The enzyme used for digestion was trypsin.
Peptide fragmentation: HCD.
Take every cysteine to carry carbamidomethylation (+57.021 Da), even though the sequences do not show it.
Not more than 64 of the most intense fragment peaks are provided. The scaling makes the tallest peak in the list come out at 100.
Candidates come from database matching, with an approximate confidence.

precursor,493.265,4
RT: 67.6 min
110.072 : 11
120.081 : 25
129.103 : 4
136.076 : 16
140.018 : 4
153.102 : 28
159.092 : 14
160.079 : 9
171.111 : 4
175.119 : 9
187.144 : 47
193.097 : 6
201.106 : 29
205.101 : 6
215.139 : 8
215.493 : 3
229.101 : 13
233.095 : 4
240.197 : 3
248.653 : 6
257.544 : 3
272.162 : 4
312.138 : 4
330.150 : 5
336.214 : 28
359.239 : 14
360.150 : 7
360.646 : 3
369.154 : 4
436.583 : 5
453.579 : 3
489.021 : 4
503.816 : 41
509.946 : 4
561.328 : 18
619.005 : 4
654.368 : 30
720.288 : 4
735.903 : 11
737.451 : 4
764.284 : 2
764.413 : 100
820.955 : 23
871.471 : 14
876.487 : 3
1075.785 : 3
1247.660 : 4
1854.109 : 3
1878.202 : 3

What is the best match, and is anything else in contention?
PMTLGYWDIRGLAHAIR, very high, 99%

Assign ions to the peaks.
{"y13++": 764.413, "int(TL-CO)": 187.144, "y9++": 503.816, "y11++": 654.368, "a2": 201.106, "y9+++": 336.214, "y14++": 820.955, "y10++": 561.328, "Imm-Y": 136.076, "y15++": 871.471, "Imm-W": 159.092, "y3": 359.239, "b2": 229.101, "y12++": 735.903, "Imm-H": 110.072, "y1": 175.119, "int(TL)": 215.139, "y4++": 248.653, "int(MT-CO)": 205.101, "b3": 330.150, "y11+++": 436.583, "b3-H2O": 312.138, "y13+++": 509.946, "int(LG)": 171.111, "y7": 737.451, "int(MT)": 233.095, "int(TLG)": 272.162}

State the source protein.
Glutathione S-transferase Mu 5 (GSTM5, P46439, Homo sapiens), residues 2 to 18 (shared; other genes: 4).